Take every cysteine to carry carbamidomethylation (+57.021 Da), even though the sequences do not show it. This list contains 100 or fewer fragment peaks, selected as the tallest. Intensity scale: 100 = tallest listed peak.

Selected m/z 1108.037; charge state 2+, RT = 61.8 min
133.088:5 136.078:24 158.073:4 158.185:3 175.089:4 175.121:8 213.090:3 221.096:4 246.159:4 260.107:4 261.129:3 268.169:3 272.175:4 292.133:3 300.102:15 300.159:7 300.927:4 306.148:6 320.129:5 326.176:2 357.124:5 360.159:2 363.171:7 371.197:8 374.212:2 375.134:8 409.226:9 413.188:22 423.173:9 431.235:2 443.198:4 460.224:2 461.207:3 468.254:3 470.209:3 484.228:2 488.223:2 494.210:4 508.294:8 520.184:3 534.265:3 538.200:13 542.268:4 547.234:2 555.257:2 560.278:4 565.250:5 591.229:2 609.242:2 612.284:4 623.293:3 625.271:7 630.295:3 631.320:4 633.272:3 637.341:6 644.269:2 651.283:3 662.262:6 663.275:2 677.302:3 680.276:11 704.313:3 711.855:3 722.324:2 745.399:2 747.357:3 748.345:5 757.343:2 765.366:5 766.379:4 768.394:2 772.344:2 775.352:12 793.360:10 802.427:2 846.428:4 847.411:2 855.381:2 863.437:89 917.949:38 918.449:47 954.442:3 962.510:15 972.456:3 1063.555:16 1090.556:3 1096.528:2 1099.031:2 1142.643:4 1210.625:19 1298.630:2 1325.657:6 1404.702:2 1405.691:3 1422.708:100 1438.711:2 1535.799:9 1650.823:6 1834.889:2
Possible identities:
- AAYGW[Oxidation]DLPDFTVPEEVYAR [very likely, 90%]
PTMs: oxidation on W5
Elemental formula: C103H143N23O32
Calculated mass: 2214.0269 Da
Explained intensity: 72%
Backbone bonds with an ion: 16 of 18
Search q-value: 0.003
Protein: Transketolase (tkt, A0A1D2K664)
Protein positions: 276-294
Taxon: Brochothrix thermosphacta
Identified fragments:
175.121	y1 +R
246.159	y2 +A
409.226	y3 +Y
508.294	y4 +V
637.341	y5 +E
766.379	y6 +E
863.437	y7 +P
962.510	y8 +V
1063.555	y9 +T
1210.625	y10 +F
1325.657	y11 +D
1422.708	y12 +P
711.855	y12^2
1535.799	y13 +L
768.394	y13^2
1650.823	y14 +D
306.148	b3 +AAY
363.171	b4 +G
565.250	b5 +W[Oxidation]
680.276	b6 +D
793.360	b7 +L
1404.702	y12-H2O
1405.691	y12-NH3
1834.889	y15-H2O
917.949	y15-H2O^2
547.234	b5-H2O
662.262	b6-H2O
775.352	b7-H2O
765.366	a7
1099.031	p-H2O^2
213.090	PD internal
221.096	YG internal
260.107	GW[Oxidation] internal
292.133	AYG internal
326.176	DLP internal
360.159	PDF internal
375.134	GW[Oxidation]D internal
423.173	YGW[Oxidation] internal
461.207	PDFT internal
488.223	GW[Oxidation]DL internal
494.210	AYGW[Oxidation] internal
538.200	YGW[Oxidation]D internal
560.278	PDFTV internal
136.078	imm(Y)
918.449	y15-H2O^2 iso1

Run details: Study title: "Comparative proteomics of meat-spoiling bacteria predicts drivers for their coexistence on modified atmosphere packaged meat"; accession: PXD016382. Sample details: material: bacterial cells; medium: meat simulation medium; time: exponential growth phase. For digestion, trypsin was used. These are HCD spectra acquired on Q Exactive HF-X.